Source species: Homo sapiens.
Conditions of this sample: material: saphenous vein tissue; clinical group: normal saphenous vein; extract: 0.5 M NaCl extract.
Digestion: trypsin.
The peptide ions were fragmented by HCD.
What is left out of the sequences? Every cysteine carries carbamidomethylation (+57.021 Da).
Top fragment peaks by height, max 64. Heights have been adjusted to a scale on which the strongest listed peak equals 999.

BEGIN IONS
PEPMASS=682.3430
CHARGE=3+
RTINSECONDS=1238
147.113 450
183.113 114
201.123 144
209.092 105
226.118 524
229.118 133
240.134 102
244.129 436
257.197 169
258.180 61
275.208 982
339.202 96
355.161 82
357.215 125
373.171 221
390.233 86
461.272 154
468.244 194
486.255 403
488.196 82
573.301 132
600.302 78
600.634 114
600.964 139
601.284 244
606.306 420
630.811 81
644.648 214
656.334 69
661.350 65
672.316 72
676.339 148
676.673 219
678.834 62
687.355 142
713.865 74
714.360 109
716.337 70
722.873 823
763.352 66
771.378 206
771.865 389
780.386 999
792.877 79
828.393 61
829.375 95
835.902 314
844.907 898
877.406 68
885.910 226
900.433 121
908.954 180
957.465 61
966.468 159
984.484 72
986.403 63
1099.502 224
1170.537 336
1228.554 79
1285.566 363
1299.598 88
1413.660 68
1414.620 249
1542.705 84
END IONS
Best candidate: LDKEN[+0.9840]AIDRAEQAEADKK
Posterior probability: 50%
Other possibilities: LDKEN[+0.9840]ALDRAEQAEADKK (confidence 50%)
Mass alone cannot separate the I and L versions.
Neutral mass: 2044.007 Da
Annotation (first sequence):
780.386 y14²⁺
275.208 y2
844.907 y15²⁺
722.873 y13²⁺
147.113 y1
244.129 int DK
606.306 y16³⁺
486.255 b4
771.865 y14-NH3²⁺
835.902 y15-H2O²⁺
601.284 b5
885.910 b16²⁺
373.171 int DKE
676.673 parent-NH3³⁺
644.648 y17³⁺
771.378 y14-H2O²⁺
468.244 b4-H2O
908.954 y16²⁺
257.197 y2-H2O
966.468 y17²⁺
461.272 y4
676.339 parent-H2O³⁺
201.123 a2
687.355 y12²⁺
229.118 b2
573.301 y10²⁺
357.215 b3
900.433 b8
714.360 y13-NH3²⁺
339.202 b3-H2O
390.233 y3
355.161 int DKE-H2O
488.196 int DKEN[+0.9840]
630.811 y11²⁺
792.877 b14²⁺
713.865 y13-H2O²⁺
672.316 b6
877.406 b16-NH3²⁺
661.350 y6
678.834 y12-NH3²⁺
828.393 b15²⁺
258.180 y2-NH3
957.465 y17-H2O²⁺